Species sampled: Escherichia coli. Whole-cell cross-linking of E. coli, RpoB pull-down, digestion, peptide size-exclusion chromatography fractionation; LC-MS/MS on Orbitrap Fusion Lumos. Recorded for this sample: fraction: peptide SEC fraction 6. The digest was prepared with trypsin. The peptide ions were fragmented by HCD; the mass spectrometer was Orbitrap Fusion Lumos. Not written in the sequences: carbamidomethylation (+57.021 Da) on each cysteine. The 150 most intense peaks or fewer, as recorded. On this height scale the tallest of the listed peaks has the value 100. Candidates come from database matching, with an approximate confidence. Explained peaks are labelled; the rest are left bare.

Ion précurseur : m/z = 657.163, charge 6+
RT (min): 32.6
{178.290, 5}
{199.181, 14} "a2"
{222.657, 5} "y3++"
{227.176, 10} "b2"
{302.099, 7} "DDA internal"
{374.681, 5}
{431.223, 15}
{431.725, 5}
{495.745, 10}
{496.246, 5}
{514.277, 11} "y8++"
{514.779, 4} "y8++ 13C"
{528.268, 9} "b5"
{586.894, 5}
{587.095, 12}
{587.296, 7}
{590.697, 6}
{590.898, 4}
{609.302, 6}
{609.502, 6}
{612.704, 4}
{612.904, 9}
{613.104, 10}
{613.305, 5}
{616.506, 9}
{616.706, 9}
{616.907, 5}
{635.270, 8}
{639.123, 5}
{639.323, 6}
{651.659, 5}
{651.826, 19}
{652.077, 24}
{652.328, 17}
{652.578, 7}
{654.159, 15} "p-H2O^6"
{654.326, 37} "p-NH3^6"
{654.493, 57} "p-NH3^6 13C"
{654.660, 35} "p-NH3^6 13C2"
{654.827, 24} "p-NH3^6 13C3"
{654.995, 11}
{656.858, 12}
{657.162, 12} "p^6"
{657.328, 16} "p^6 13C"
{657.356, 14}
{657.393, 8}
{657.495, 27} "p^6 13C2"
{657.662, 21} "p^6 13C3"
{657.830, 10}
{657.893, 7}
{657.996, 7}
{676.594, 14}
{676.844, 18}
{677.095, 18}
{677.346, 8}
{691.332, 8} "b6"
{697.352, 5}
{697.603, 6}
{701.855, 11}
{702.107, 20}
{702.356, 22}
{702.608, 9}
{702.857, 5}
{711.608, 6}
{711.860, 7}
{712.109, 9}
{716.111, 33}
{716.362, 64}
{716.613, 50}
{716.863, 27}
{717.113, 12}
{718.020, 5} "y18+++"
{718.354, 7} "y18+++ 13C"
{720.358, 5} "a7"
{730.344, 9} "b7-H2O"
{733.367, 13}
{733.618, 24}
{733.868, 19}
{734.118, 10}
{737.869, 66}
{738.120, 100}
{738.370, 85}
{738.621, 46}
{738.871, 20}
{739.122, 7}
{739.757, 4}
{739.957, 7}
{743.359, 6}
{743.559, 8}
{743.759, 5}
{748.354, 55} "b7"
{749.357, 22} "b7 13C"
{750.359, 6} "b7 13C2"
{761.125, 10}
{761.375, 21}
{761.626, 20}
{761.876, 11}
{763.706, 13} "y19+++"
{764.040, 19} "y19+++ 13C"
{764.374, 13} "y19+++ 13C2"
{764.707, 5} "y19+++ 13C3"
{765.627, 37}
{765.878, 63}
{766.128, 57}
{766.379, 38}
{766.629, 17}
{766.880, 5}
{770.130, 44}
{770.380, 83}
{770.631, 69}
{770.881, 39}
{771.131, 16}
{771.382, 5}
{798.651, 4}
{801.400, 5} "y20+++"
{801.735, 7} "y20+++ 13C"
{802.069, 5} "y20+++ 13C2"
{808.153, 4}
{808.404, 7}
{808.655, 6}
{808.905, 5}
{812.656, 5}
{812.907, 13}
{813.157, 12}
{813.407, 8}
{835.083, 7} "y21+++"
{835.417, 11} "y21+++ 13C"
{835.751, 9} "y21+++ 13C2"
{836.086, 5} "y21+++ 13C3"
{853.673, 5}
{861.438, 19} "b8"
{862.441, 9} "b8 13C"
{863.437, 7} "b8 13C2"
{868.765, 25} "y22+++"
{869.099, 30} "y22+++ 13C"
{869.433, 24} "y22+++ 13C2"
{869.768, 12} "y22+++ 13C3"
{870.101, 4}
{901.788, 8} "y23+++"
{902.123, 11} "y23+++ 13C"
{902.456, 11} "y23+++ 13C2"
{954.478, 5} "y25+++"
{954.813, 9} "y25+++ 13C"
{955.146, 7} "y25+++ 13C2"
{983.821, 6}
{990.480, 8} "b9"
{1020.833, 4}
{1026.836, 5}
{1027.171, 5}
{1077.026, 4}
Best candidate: LLDDAYGIESGTVTTIHSAMHDQQVIDAYHPDLRR
Match confidence: highly likely, 90%
Calculated monoisotopic mass: 3936.9065 Da
Bond coverage: 15 of 34
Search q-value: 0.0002
Protein: D-erythrose-4-phosphate dehydrogenase (epd, P0A9B8)
Location: 166-200
Order taken from the database: D3-A5, G11-T12, S18-D27, A28-D32, L33-R35